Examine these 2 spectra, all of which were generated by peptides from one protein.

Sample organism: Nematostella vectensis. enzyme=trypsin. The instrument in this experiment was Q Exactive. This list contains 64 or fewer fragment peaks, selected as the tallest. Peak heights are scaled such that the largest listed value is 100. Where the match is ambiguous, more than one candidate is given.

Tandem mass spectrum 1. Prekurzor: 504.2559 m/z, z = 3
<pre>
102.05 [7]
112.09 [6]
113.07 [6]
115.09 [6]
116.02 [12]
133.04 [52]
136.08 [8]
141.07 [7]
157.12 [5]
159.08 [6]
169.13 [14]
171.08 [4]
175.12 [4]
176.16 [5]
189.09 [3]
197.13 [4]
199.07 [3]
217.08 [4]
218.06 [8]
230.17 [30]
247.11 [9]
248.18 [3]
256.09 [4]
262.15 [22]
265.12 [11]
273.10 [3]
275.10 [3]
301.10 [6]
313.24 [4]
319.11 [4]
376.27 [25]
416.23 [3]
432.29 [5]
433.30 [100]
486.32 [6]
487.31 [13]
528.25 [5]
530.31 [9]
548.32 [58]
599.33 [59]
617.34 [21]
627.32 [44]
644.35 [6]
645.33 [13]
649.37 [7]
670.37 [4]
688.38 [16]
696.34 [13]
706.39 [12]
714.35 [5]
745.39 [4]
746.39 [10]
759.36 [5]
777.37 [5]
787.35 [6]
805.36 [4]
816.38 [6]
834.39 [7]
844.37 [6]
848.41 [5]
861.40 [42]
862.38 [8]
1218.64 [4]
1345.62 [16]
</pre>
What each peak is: y1 (376.27), y2 (433.30), y3 (548.32), y4 (649.37), y5 (706.39), y9 (1218.64), b5 (645.33), b6 (805.36), b7 (862.38), y3-H2O (530.31), y5-H2O (688.38), y6-H2O (848.41), b2-H2O (275.10), b4-H2O (528.25), b5-H2O (627.32), b6-H2O (787.35), b7-H2O (844.37), a1 (102.05), a2 (265.12), a5 (617.34), a6 (777.37), a7 (834.39), int(GT-H2O) (141.07), int(GT) (159.08), int(PV-CO) (169.13), int(TD-CO) (189.09), int(PV) (197.13), int(TD-H2O) (199.07), int(TD) (217.08), int(C[Carbamidomethyl]G) (218.06), int(C[Carbamidomethyl]GT-H2O) (301.10), int(C[Carbamidomethyl]GT) (319.11), immonium R-NH3 (112.09), immonium C(cam) (133.04), immonium Y (136.08), tag ion (230.17)
Best hit: EYRPVC[Carbamidomethyl]GTDGK[TMT6plex], very high, 99%

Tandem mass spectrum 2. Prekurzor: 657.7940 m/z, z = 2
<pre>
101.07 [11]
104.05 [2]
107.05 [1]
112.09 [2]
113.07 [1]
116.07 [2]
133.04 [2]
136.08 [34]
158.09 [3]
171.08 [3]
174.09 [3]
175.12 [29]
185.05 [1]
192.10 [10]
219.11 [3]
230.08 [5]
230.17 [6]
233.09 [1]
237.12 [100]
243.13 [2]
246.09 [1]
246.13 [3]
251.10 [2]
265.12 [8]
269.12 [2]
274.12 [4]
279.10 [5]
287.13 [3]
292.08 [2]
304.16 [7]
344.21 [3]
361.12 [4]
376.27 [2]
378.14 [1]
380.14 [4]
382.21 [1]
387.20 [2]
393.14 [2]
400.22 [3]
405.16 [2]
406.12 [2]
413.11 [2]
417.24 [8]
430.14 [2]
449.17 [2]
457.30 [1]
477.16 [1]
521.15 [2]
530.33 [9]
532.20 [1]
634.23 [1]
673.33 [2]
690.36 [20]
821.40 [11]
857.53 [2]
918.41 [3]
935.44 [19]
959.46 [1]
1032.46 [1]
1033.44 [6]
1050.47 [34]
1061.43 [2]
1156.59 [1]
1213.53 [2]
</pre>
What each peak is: y1 (175.12), y2 (304.16), y3 (417.24), y4 (530.33), y5 (690.36), y6 (821.40), y7 (935.44), y8 (1050.47), y9 (1213.53), b2 (265.12), b3 (380.14), y1-NH3 (158.09), y2-NH3 (287.13), y3-NH3 (400.22), y5-NH3 (673.33), y7-NH3 (918.41), y8-H2O (1032.46), y8-NH3 (1033.44), b4-NH3 (477.16), a2 (237.12), int(DN) (230.08), int(LE) (243.13), int(NM) (246.09), int(C[Carbamidomethyl]L-CO) (246.13), int(YD-CO) (251.10), int(C[Carbamidomethyl]L) (274.12), int(YD) (279.10), int(MC[Carbamidomethyl]) (292.08), int(DNM) (361.12), int(C[Carbamidomethyl]LL) (387.20), int(YDN) (393.14), int(MC[Carbamidomethyl]L) (405.16), int(NMC[Carbamidomethyl]) (406.12), int(DNMC[Carbamidomethyl]) (521.15), immonium M (104.05), immonium R-NH3 (112.09), immonium C(cam) (133.04), immonium Y (136.08)
Best hit: TYDNMC[Carbamidomethyl]LLER, very high, 99%

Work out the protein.
Kazal-like domain-containing protein (NEMVEDRAFT_v1g113651, A7SCV8).

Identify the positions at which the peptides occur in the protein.
TYDNMCLLER (27-36), EYRPVCGTDGK (173-183).

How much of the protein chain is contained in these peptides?
Covered residues: 21/244 (9%).